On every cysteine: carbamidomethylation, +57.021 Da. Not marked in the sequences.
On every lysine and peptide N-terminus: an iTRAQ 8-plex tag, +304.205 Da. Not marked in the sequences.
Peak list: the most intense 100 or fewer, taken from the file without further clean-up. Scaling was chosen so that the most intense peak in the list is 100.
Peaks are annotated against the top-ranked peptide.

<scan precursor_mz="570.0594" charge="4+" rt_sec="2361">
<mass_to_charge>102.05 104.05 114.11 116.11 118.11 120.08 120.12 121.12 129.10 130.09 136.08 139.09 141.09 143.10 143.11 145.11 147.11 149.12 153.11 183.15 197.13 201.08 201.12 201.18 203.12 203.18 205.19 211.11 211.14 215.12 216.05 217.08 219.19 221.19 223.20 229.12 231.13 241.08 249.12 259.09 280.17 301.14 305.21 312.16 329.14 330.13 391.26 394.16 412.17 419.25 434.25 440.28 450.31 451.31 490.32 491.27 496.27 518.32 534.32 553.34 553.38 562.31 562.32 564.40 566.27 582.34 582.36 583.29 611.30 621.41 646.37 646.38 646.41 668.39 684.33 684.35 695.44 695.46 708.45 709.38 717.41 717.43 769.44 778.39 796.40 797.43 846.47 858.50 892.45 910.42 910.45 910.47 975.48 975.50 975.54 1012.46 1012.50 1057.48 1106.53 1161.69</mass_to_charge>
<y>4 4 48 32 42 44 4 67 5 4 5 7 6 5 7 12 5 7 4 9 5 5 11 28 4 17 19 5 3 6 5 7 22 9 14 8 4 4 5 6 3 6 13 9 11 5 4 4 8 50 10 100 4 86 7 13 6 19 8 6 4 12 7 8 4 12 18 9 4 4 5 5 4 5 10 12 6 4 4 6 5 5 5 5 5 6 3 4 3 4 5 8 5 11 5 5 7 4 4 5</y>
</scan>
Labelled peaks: 451.31 = y1; 564.40 = y2; 562.32 = y7++; 434.25 = b1; 491.27 = b2; 562.31 = b3; 709.38 = b4; 796.40 = b5; 910.45 = b6; 778.39 = b5-H2O; 892.45 = b6-H2O; 534.32 = a3; 102.05 = imm E; 114.11 = reporter; 116.11 = reporter; 118.11 = reporter; 120.12 = reporter; 121.12 = reporter
Candidate: EGAFSNFPISEETIK, probability 0.99
Chemical formula: C89[13C]14H161N23[15N]2O32
Theoretical neutral mass: 2276.2150 Da
Error: -2.8 ppm
Cleavages seen: 9 of 14
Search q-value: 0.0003
Measured neutral mass: 2276.208 Da
Residues whose order the peaks leave open: F7-P8, I9-T13

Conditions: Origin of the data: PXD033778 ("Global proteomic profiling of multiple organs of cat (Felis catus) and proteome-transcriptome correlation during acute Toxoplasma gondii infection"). Species: Felis catus. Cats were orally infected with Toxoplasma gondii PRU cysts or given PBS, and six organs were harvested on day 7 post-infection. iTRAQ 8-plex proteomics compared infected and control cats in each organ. The sample: time: 7 days post-infection. The enzyme used for digestion was trypsin. Analysis was carried out on TripleTOF 5600.